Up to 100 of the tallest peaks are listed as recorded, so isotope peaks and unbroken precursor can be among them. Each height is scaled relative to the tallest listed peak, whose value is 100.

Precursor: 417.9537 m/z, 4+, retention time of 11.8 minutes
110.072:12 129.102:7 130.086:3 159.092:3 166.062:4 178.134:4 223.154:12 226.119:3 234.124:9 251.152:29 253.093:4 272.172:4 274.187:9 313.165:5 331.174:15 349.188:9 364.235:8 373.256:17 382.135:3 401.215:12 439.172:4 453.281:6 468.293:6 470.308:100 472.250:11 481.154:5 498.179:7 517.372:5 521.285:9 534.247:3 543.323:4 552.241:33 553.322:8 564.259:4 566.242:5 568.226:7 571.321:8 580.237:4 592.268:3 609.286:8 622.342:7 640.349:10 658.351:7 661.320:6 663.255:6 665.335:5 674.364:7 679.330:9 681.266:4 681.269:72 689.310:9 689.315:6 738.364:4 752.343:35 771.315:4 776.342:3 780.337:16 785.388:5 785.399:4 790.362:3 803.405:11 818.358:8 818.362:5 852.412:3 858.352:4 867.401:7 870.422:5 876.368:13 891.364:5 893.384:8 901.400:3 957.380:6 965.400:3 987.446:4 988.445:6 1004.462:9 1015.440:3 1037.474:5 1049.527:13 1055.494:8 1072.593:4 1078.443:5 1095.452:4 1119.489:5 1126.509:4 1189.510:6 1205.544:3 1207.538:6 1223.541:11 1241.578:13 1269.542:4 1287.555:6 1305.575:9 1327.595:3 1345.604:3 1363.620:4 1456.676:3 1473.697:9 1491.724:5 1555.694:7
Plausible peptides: {"LHLWDHEM[+15.9949]NKW[+15.9949]K": 0.40}
Measured neutral mass: 1667.786 Da
Peak annotations: 251.152 = b2 | 331.174 = y2-H2O | 1241.578 = y9-CH4SO | 110.072 = imm(H) | 223.154 = a2 | 803.405 = y6-CH4SO | 1305.575 = y9 | 349.188 = y2 | 1004.462 = y7 | 364.235 = b3 | 1055.494 = y8-CH4SO | 674.364 = y5-CH4SO | 129.102 = y1-H2O | 1555.694 = y11 | 867.401 = y6 | 1287.555 = y9-H2O | 1119.489 = y8 | 665.335 = b5 | 987.446 = y7-NH3 | 738.364 = y5 | 159.092 = imm(W) | 130.086 = y1-NH3

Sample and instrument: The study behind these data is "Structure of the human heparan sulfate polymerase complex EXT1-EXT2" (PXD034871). Organism(s): Homo sapiens. Quality control of a purified recombinant human EXT1-EXT2 heparan sulfate polymerase complex, secreted from FreeStyle 293-F cells, before cryo-EM structure determination. A single proteomic run of the purified protein was made to confirm its composition. Experimental condition: strain: FreeStyle 293-F; material: purified recombinant protein complex (EXT1-EXT2); genotype: co-expression of N-terminally truncated EXT1 and EXT2 (His-tagged, secreted); extract: in-gel trypsin digest. Protein digestion was performed with trypsin. Source instrument: Q Exactive.